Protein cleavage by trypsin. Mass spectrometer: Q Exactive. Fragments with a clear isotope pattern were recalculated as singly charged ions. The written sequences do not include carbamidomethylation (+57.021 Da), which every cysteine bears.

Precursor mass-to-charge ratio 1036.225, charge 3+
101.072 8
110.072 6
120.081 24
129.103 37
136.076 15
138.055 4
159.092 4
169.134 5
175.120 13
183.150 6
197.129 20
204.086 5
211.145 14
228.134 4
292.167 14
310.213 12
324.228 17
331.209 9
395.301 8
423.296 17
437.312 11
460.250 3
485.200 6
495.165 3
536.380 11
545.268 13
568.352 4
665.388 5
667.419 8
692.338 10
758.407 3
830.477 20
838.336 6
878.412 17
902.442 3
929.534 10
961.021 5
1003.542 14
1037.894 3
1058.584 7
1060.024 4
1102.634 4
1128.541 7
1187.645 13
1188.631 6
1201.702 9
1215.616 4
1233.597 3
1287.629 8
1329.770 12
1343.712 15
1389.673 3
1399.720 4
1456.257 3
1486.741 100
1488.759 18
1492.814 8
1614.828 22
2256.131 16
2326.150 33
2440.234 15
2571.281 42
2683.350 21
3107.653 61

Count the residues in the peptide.
Length: 28 residues.

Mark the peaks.
- 101.072: Q immonium
- 110.072: H immonium
- 136.076: Y immonium
- 169.134: a2+
- 175.120: y1+
- 183.150: int. PL-CO
- 197.129: b2+
- 211.145: int. PL
- 228.134: int. VQ
- 292.167: int. YK
- 310.213: b3+
- 324.228: int. PLL
- 331.209: y3+
- 395.301: a4+
- 423.296: b4+
- 437.312: int. PLLL
- 460.250: y4+
- 536.380: b5+
- 568.352: int. PLLLM
- 665.388: b12++
- 667.419: b6+
- 830.477: y8+
- 929.534: y9+
- 1058.584: y10+
- 1060.024: y19++
- 1102.634: b10+
- 1187.645: y11+
- 1201.702: b11+
- 1329.770: b12+
- 1389.673: y13+
- 1486.741: y14+
- 1492.814: b13+
- 1614.828: y15+
- 2256.131: y20+
- 2440.234: y22+
- 2571.281: y23+

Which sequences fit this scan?
VPLLLMLAHNVQYKPSDEEVGTVLEGVR (99%)

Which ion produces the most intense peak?
m/z 1486.741 = y14+; the last 14 residues (PSDEEVGTVLEGVR), charge 1+.

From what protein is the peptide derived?
Paraflagellar rod component (Tb10.6k15.0140, Q389W3), residues 221 to 248.

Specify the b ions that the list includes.
b2, b3, b4, b5, b6, b10, b11, b12 and b13.

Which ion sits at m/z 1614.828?
For m/z 1614.828, the assignment is y15+: the last 15 residues (KPSDEEVGTVLEGVR), charge 1+.